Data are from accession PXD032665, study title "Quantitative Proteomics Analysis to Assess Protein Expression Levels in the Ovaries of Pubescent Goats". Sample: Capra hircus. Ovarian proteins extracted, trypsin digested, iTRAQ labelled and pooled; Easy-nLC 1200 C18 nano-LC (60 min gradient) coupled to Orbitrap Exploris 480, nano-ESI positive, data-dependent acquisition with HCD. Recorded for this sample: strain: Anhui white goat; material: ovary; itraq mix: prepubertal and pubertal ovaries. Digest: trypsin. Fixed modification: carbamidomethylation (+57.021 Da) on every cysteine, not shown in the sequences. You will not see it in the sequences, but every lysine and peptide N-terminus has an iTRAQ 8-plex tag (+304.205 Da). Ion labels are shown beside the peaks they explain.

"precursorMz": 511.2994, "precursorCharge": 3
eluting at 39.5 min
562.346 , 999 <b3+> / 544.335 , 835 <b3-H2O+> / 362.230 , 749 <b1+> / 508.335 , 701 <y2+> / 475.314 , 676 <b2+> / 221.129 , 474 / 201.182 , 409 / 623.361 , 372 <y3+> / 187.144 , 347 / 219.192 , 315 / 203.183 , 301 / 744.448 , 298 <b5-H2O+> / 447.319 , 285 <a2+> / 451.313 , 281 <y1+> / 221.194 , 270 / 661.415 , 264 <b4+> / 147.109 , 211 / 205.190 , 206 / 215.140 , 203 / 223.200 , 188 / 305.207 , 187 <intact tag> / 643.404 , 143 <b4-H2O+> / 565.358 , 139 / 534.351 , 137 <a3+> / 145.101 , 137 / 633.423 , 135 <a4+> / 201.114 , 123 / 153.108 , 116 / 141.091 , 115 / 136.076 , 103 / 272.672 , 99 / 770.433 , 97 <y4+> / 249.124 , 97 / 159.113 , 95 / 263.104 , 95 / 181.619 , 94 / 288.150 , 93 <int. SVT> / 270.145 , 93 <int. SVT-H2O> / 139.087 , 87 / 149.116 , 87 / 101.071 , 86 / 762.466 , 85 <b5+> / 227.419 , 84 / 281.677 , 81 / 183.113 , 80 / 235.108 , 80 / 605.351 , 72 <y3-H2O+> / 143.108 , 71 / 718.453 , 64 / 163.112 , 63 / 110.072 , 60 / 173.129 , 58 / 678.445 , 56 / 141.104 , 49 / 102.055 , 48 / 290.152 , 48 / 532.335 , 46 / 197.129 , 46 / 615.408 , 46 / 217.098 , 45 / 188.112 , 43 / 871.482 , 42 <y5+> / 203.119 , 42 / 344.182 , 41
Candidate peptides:
- GLSVTFDGK (prob. 0.99)
Modified residues: only the fixed ones | Monoisotopic mass: 1530.8867 Da | Precursor error: -6.7 ppm | Matched intensity: 54% | Bond coverage: 8 of 8 | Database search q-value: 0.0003 | Residues whose order the peaks leave open: none